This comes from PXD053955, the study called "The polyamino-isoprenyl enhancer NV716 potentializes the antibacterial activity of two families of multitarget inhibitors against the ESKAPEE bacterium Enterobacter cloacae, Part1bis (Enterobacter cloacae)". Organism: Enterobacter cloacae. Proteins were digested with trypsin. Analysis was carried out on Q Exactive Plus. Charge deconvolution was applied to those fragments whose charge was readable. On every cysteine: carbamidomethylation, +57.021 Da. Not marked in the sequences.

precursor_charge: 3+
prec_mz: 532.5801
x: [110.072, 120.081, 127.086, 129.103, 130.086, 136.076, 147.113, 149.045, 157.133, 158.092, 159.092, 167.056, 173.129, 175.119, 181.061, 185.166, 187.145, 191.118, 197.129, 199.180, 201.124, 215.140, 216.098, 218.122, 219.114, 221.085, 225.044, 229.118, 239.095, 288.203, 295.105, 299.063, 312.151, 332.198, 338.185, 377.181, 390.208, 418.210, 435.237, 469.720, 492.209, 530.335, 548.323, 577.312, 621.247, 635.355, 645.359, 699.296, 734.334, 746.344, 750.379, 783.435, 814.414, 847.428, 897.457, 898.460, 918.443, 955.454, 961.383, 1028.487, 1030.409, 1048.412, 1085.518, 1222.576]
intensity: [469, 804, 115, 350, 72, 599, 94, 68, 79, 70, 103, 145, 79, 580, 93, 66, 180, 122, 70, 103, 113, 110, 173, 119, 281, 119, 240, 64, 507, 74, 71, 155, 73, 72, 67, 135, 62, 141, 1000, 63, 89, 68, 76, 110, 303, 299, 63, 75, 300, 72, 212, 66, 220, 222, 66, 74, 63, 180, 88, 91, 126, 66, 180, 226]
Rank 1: SQGTHGMFDSLPYR
Estimated confidence: confident, 99%
Competing matches: none
Precursor mass error: -0.8 ppm
Backbone bonds with an ion: 11 of 13
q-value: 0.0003
Precursor neutral mass: 1594.718 Da
Residues the ladder does not order: S1-Q2, G3-T4
Peak labels:
* 110.072 = imm. H
* 120.081 = imm. F
* 136.076 = imm. Y
* 158.092 = y1-NH3
* 173.129 = internal SL-CO
* 175.119 = y1
* 201.124 = internal SL
* 216.098 = b2
* 218.122 = y3(2+)
* 338.185 = y2
* 418.210 = y3-NH3
* 435.237 = y3
* 548.323 = y4
* 635.355 = y5
* 699.296 = b7
* 746.344 = y13-NH3(2+)
* 750.379 = y6
* 897.457 = y7
* 898.460 = y7 13C
* 961.383 = b9
* 1028.487 = y8
* 1030.409 = b10-H2O
* 1048.412 = b10
* 1085.518 = y9
* 1222.576 = y10